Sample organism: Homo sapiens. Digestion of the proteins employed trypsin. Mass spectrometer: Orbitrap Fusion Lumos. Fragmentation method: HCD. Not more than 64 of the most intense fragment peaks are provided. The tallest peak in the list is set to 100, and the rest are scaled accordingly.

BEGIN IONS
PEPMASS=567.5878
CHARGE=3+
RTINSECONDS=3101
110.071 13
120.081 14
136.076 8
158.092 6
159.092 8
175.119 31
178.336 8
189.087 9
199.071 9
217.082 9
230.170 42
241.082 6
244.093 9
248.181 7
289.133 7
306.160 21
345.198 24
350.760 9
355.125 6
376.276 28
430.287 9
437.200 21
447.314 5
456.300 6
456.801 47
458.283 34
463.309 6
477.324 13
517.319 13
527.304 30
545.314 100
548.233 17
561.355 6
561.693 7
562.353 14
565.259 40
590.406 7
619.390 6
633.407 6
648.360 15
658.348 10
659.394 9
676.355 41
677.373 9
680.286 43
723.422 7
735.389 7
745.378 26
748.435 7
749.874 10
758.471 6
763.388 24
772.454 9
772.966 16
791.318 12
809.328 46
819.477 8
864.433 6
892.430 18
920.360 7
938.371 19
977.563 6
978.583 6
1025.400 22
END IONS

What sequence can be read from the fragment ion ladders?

The precursor at m/z 567.5878 with charge 3+ has a neutral mass of 1699.742 Da.

From a start of water plus a proton (19.018), the y ions read from the C-terminal end:
y1 175.119: +156.101 = R
y2 306.160: +131.041 = M
y3 437.200: +131.040 = M
y4 565.259: +128.059 = Q
y5 680.286: +115.027 = D
y6 809.328: +129.042 = E
y7 938.371: +129.043 = E
y8 1025.400: +87.029 = S
How far from the last y ion to MH+? 675.35 = residues left unassigned

Stepping through the b ions from the N-terminus, beginning from a proton (1.007):
b1 345.198: +344.191 = D with the terminal +229.16
b2 458.283: +113.085 = L/I
b3 545.314: +87.031 = S
b4 676.355: +131.041 = M
b5 763.388: +87.033 = S
b6 892.430: +129.042 = E

Matched peptide: (tmt)-DLSMSEEDQMMR. Calculated mass: 1699.742 Da. The masses do not tell L from I, so that choice is not read from the ladders.

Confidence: high, 99%
Fragment assignments: 175.119 is y1 +R; 306.160 is y2 +M; 437.200 is y3 +M; 565.259 is y4 +Q; 680.286 is y5 +D; 809.328 is y6 +E; 938.371 is y7 +E; 1025.400 is y8 +S; 345.198 is b1 +(tmt)-D; 458.283 is b2 +L; 545.314 is b3 +S; 676.355 is b4 +M; 763.388 is b5 +S; 892.430 is b6 +E; 158.092 is y1-NH3; 289.133 is y2-NH3; 548.233 is y4-NH3; 791.318 is y6-H2O; 920.360 is y7-H2O; 527.304 is b3-H2O; 658.348 is b4-H2O; 745.378 is b5-H2O; 430.287 is a2; 517.319 is a3; 648.360 is a4; 735.389 is a5; 864.433 is a6; 189.087 is int. SE-CO; 199.071 is int. SE-H2O; 217.082 is int. SE; 244.093 is int. DQ; 230.170 is intact tag